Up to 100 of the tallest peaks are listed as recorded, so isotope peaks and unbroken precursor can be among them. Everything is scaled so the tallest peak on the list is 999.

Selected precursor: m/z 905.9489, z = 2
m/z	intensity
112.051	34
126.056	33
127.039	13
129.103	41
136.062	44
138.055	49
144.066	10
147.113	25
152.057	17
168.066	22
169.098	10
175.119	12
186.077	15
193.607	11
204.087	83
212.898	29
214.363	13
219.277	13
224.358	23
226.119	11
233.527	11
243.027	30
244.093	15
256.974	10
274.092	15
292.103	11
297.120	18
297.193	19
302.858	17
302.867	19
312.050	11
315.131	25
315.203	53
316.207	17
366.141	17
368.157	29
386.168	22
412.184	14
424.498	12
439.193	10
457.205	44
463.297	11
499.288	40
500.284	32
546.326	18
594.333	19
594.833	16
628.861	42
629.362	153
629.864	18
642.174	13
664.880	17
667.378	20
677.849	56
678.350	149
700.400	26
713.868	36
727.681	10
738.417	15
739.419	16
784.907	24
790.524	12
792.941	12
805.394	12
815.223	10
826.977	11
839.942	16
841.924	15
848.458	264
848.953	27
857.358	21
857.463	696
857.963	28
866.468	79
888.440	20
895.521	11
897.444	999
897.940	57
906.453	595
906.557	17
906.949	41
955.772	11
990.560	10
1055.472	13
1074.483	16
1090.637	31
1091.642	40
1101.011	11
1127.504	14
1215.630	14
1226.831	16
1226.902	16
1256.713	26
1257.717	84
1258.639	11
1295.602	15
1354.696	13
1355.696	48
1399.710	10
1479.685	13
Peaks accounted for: y1 = 147.113, y3 = 315.203, y5 = 499.288, y7 = 667.378, y8 = 738.417, y11 = 1090.637, y13 = 1354.696, y13^2 = 677.849, b2 = 244.093, b3 = 315.131, b4 = 386.168, b5 = 457.205, y1-18 = 129.103, y3-18 = 297.193, y13-98 = 1256.713, y13-98^2 = 628.861, b3-18 = 297.120, b4-18 = 368.157, b5-18 = 439.193, b10-18 = 1055.472, y3+i = 316.207, y11+i = 1091.642
Possible sequences: {"ENAAAPS[Phospho]PVRAPAPSPAK": "99%"}
Modifications: phosphorylation on S7 | Calculated mass: 1809.8775 Da | Error: +3.2 ppm | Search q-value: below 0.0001 | Species: Homo sapiens | Neutral mass: 1809.883 Da | Residues whose order the peaks leave open: E1-N2, P6-S7, P8-R10, P12-A13, P14-S15, P16-A17

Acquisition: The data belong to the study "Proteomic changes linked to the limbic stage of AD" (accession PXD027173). The biological material was derived from Homo sapiens. Sample details: material: brain tissue, entorhinal cortex; clinical group: Alzheimer's disease (Braak stage III-IV); extract: Fe(III)-IMAC phosphopeptide enrichment. Protein cleavage by trypsin. Data were collected with HCD fragmentation on Q Exactive HF.